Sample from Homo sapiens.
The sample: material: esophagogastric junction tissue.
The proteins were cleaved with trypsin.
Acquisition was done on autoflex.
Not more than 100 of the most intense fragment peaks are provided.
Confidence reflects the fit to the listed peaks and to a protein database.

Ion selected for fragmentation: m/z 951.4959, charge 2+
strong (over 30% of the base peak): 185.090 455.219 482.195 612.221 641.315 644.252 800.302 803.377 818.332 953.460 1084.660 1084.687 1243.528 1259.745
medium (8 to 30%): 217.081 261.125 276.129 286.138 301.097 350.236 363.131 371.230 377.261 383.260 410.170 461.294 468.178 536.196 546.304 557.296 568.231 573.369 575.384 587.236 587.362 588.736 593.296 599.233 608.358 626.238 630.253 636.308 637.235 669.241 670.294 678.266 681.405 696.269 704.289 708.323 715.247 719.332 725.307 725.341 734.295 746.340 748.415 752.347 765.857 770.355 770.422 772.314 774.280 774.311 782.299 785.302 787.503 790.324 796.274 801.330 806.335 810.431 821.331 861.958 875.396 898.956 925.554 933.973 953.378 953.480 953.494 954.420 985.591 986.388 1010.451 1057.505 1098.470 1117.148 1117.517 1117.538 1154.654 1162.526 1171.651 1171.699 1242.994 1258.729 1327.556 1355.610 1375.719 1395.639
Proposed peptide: YTYDTSSPSILTLTAIR, probability 0.80
Assigned peaks: 410.17 [b3-18], 573.37 [y5], 626.24 [b5-18], 644.25 [b5], 787.50 [y7], 800.30 [b7-18], 810.43 [y15-18^2+], 1084.66 [y10], 1171.70 [y11], 1258.73 [y12]